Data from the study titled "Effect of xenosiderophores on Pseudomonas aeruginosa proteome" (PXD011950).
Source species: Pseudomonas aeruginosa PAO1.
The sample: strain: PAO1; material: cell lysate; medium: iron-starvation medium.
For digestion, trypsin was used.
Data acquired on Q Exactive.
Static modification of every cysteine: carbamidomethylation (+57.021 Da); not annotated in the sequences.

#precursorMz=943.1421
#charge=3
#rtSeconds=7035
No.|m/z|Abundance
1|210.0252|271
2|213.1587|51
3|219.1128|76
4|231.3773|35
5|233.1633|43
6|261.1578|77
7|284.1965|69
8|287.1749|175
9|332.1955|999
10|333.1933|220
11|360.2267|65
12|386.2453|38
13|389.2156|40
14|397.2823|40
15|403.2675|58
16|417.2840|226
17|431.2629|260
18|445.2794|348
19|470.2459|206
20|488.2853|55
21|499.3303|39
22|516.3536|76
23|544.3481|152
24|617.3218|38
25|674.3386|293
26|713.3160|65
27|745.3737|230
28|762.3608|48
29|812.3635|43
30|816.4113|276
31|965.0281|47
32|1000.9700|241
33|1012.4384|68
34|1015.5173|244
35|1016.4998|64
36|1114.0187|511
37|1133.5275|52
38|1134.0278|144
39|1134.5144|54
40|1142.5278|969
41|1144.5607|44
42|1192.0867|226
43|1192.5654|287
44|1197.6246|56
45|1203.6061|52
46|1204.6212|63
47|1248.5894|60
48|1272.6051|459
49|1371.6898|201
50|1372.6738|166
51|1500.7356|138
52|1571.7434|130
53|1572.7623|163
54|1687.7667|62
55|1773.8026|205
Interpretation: LAFLVGPEGGLSDAEVEQAQAAGFHSAR
Reliability: 98%
Mods: none | Monoisotopic mass: 2826.3937 Da | Precursor error: +3.8 ppm | Share of listed intensity explained: 77% | Bond coverage: 17 of 27 | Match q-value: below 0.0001 | Taxon: Pseudomonas aeruginosa | Neutral mass: 2826.404 Da
Assignments: 333.1933 y3 | 470.2459 y4 | 617.3218 y5 | 674.3386 y6 | 745.3737 y7 | 816.4113 y8 | 1015.5173 y10 | 1272.6051 y12 | 1371.6898 y13 | 1500.7356 y14 | 1571.7434 y15 | 1773.8026 y17 | 1000.9700 y20 2+ | 1114.0187 y22 2+ | 1142.5278 y23 2+ | 1192.0867 y24 2+ | 1248.5894 y25 2+ | 332.1955 b3 | 445.2794 b4 | 544.3481 b5 | 1133.5275 y23-H2O 2+ | 1134.0278 y23-NH3 2+ | 417.2840 a4 | 516.3536 a5 | 213.1587 int LV | 219.1128 int AF | 233.1633 int FL-CO | 261.1578 int FL | 360.2267 int FLV | 431.2629 int AFLV